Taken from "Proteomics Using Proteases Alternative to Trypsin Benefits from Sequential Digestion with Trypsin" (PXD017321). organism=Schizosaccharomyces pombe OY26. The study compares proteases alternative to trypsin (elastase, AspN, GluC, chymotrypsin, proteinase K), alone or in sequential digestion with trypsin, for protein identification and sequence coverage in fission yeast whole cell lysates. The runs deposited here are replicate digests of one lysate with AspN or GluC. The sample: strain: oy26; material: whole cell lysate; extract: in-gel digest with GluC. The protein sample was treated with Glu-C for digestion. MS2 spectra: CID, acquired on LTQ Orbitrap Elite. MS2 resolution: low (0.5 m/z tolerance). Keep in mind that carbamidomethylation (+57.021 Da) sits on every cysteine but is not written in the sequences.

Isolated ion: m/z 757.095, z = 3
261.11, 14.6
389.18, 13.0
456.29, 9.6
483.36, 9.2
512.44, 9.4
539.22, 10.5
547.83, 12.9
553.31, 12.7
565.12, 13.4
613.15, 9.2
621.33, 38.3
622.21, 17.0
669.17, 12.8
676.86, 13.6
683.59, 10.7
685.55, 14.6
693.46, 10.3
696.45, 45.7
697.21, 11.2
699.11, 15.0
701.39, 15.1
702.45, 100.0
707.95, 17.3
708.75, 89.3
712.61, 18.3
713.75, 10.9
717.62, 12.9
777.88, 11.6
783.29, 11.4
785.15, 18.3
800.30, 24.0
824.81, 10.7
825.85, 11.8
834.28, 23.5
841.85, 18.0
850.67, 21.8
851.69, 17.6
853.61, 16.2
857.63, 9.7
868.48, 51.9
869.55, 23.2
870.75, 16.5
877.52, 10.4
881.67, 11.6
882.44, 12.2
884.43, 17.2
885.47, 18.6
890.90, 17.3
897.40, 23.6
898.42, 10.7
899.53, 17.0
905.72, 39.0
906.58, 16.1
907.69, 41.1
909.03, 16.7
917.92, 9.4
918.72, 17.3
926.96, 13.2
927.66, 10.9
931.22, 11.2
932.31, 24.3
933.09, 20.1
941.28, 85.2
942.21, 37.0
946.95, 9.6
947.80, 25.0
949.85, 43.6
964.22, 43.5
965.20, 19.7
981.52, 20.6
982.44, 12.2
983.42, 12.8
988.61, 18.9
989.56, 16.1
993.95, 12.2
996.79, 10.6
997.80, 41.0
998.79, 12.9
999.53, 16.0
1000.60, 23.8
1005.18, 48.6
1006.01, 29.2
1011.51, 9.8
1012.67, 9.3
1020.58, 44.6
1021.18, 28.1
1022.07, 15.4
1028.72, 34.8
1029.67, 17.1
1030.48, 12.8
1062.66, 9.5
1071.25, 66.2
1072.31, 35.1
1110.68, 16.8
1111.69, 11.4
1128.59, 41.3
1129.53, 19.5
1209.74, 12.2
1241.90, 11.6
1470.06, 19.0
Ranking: {"KTILNMVVEIPRWTQAKLE": "near certain"}
Explained intensity: 31%
Backbone bonds with an ion: 12 of 18
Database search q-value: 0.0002
Observed mass: 2268.263 Da
Peak identities: 941.28 [b_16 2+] | 1071.25 [y_18 2+] | 1005.18 [b_17 2+] | 1020.58 [y_17 2+] | 964.22 [y_16 2+] | 1128.59 [y_9] | 907.69 [y_15 2+] | 905.72 [b_15 2+] | 621.33 [y_10 2+] | 1028.72 [b_9] | 850.67 [y_14 2+] | 1129.53 [y_9 iso1] | 785.15 [y_13 2+] | 1029.67 [b_9 iso1] | 899.53 [b_8] | 701.39 [b_6] | 261.11 [y_2] | 565.12 [y_9 2+] | 389.18 [y_3] | 553.31 [b_5-NH3] | 882.44 [b_8-NH3] | 456.29 [b_4]